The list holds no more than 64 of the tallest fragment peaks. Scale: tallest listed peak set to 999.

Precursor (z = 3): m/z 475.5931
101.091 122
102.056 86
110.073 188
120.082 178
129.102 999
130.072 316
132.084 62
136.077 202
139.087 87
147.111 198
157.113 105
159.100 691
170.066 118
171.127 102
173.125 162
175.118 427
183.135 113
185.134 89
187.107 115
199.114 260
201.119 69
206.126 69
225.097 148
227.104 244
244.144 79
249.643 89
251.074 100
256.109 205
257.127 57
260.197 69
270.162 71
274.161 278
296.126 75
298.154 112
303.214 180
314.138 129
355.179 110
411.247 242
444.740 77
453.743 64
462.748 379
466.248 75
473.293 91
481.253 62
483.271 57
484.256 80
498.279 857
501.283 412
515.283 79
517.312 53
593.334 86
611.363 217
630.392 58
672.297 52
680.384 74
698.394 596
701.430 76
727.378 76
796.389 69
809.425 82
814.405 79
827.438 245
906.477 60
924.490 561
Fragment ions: immonium E = 102.06, immonium H = 110.07, y1+ = 175.12, internal-SV = 187.11, y3++ = 206.13, internal-SH = 225.10, internal-PE = 227.10, y4++ = 249.64, b2-NH3+ = 298.15, y3+ = 411.25, y8-H2O++ = 453.74, y8++ = 462.75, y4-NH3+ = 481.25, b4-H2O+ = 483.27, b4-NH3+ = 484.26, y4+ = 498.28, b4+ = 501.28, y5+ = 611.36, y6-H2O+ = 680.38, y6+ = 698.39, b6+ = 727.38, y7-H2O+ = 809.43, b7+ = 814.41, y7+ = 827.44, y8-H2O+ = 906.48, y8+ = 924.49
Candidates:
* KWSVPESLSHVR 0.99
PTMs: none; Calculated mass: 1423.7572 Da; Bonds covered: 7 of 11; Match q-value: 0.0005; Order not fixed by the main ion series: K1-V4, H10-V11

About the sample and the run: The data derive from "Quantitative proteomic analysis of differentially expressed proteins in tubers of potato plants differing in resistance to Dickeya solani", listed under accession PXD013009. Sample species: Solanum tuberosum. Sample conditions: material: tuber tissue. Digestion protease: trypsin. Instrument: Q Exactive.